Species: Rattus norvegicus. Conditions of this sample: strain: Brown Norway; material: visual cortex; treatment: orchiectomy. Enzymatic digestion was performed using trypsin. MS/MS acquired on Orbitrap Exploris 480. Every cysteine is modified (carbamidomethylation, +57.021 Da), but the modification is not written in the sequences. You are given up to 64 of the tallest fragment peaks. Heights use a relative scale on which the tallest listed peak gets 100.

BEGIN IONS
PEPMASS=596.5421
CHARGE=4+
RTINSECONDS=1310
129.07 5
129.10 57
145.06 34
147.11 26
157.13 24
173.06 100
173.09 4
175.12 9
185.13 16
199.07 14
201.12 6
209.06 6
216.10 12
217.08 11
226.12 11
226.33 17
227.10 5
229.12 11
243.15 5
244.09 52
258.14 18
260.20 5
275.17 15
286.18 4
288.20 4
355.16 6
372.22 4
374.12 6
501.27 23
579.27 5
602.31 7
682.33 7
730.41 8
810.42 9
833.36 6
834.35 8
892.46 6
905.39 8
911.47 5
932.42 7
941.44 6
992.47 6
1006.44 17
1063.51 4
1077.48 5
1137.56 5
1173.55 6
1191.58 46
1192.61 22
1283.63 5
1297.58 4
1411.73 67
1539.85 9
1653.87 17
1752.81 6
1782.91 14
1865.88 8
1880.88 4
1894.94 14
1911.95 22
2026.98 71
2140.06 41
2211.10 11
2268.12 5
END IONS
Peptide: DGALDEENKPGRQQDKTPEQK
Chance of being right: 99%
Chemical formula: C97H159N31O39
Intensity explained: 70%
Bond coverage: 13 of 20
Measured neutral mass: 2382.139 Da
Order taken from the database: N8-K9, P10-D15, P18-E19
Labelled peaks: 147.11 y1; 275.17 y2; 501.27 y4; 602.31 y5; 730.41 y6; 1411.73 y12; 1653.87 y14; 1782.91 y15; 1911.95 y16; 2026.98 y17; 2140.06 y18; 2211.10 y19; 2268.12 y20; 173.06 b2; 244.09 b3; 129.10 y1-H2O; 258.14 y2-NH3; 1894.94 y16-NH3; 145.06 a2; 216.10 a3; 129.07 internal GA; 157.13 internal AL-CO; 185.13 internal AL; 201.12 internal LD-CO; 227.10 internal PE; 229.12 internal LD; 243.15 internal NK; 355.16 internal PEQ; 374.12 internal DEE; 682.33 internal PGRQQD